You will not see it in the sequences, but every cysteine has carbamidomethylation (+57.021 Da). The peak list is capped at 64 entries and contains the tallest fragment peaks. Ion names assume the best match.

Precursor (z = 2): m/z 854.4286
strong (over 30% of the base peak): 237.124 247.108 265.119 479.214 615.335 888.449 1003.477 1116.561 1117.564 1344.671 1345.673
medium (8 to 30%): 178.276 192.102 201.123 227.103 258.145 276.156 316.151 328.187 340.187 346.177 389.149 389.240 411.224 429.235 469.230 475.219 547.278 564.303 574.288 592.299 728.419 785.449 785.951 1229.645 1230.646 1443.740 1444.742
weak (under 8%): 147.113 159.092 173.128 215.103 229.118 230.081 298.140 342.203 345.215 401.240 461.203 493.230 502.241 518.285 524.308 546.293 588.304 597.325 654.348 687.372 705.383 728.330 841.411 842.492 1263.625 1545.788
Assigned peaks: 615.34 -> y5; 1003.48 -> y8; 1117.56 -> y9 iso1; 1116.56 -> y9; 265.12 -> b2; 247.11 -> b2-H2O; 237.12 -> a2; 479.21 -> b4; 1344.67 -> y11; 888.45 -> y7; 316.15 -> TVD internal; 346.18 -> b3-H2O; 1229.65 -> y10; 574.29 -> b5-H2O; 728.42 -> y6; 389.24 -> y3; 469.23 -> PEIE internal; 276.16 -> y2; 1443.74 -> y12; 258.15 -> y2-H2O; 340.19 -> LPE internal; 564.30 -> a5; 328.19 -> VDL internal; 201.12 -> TV internal; 227.10 -> PE internal; 592.30 -> b5; 429.24 -> TVDL internal; 389.15 -> LDC internal; 147.11 -> y1; 229.12 -> DL internal; 342.20 -> DLL internal; 173.13 -> TV-CO internal; 687.37 -> b6-H2O; 298.14 -> TVD-H2O internal; 461.20 -> b4-H2O; 215.10 -> VD internal; 518.29 -> y4; 597.33 -> y5-H2O; 502.24 -> y8 2+; 705.38 -> b6
Candidates, best first:
#1 YTVDLLDCLPEIEK	near certain, 99%
Elemental formula: C76H122N16O26S
Error: -0.6 ppm
Share of listed intensity explained: 76%
Protein: Rho GTPase-activating protein SYDE2 (SYDE2, Q5VT97)
Protein positions: 938-951
Residues whose order the peaks leave open: Y1-T2

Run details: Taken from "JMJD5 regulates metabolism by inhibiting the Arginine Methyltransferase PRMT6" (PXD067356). The study covers Homo sapiens and Mus musculus. Sample conditions: genotype: JMJD5 wild type. Peptides were produced with trypsin as the protease. MS2 spectra: HCD, acquired on Orbitrap Fusion Lumos.